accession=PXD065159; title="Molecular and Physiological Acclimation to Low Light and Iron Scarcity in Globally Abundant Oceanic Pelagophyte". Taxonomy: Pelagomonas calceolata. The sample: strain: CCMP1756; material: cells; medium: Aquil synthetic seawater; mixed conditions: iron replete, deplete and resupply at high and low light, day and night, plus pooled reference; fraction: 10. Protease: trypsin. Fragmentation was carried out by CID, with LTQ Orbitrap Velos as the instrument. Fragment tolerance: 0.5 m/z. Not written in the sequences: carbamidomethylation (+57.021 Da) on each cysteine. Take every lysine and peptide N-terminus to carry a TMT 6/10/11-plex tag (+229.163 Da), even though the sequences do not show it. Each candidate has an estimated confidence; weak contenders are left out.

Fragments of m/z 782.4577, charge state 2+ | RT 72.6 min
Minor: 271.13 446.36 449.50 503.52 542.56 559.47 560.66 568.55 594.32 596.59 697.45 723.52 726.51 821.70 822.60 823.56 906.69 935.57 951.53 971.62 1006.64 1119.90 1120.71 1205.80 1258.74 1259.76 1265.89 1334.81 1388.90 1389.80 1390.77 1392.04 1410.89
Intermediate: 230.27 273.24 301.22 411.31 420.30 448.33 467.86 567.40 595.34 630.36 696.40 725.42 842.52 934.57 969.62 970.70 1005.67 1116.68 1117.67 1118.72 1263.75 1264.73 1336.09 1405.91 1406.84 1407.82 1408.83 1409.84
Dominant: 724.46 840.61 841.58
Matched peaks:
446.36 → y4
559.47 → y5 +L
630.36 → y6 +A
840.61 → y8 +PL
969.62 → y9 +E
1116.68 → y10 +F
1263.75 → y11 +F
301.22 → b1 +A
448.33 → b2 +F
595.34 → b3 +F
724.46 → b4 +E
934.57 → b6 +PL
1005.67 → b7 +A
1118.72 → b8 +L
1205.80 → b9 +S
1389.80 → b11 +AI
271.13 → y2-NH3
822.60 → y8-H2O
823.56 → y8-NH3
951.53 → y9-H2O
1258.74 → b10-H2O
273.24 → a1
420.30 → a2
567.40 → a3
696.40 → a4
449.50 → b2 isotope
725.42 → b4 isotope
841.58 → y8 isotope
935.57 → b6 isotope
970.70 → y9 isotope
1006.64 → b7 isotope
1117.67 → y10 isotope
1119.90 → b8 isotope
1264.73 → y11 isotope
1390.77 → b11 isotope
Proposed peptide: AFFEPLALSAIR
Confidence in the match: high, 99%
Mods: only the fixed ones; Precursor mass error: -1.0 ppm; Bonds covered: 9 of 11; Precursor neutral mass: 1562.901 Da; Order not fixed by the main ion series: P5-L6, A10-I11